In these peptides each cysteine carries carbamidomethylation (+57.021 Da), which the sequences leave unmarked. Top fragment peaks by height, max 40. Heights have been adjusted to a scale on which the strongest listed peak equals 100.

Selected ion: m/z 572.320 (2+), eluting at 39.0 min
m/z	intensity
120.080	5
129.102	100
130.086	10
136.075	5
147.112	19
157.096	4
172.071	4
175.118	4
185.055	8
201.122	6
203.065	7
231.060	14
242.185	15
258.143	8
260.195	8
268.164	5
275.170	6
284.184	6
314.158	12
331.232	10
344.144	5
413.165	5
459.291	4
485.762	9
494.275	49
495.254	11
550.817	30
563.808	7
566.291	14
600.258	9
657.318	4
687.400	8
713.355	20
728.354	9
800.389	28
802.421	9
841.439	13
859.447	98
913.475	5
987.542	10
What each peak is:
129.10,a1
130.09,y1-17
147.11,y1
157.10,b1
203.07,DD-28 internal
231.06,DD internal
242.19,y2-18
260.20,y2
268.16,b2-17
331.23,y3
344.14,DDL internal
459.29,y4
485.76,y9-17^2
494.28,y9^2
563.81,precursor-17^2
687.40,y6
802.42,y7
841.44,y8-18
859.45,y8
987.54,y9
Ranked matches:
1. (+43.01)-LKGDDLQAIK - firm
Mods: carbamylation on the N-terminus
Molecular formula: C49H86N14O17
Calculated mass: 1142.6295 Da
Share of listed intensity explained: 67%
Precursor neutral mass: 1142.625 Da
Order not fixed by the main ion series: D5-L6

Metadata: The sample under study is from Homo sapiens. Conditions of this sample: run type: fraction series; strain: HEK293; material: cells; dose: 1 mg peptide; fraction: 01. The protease used was trypsin. Fragmented using HCD.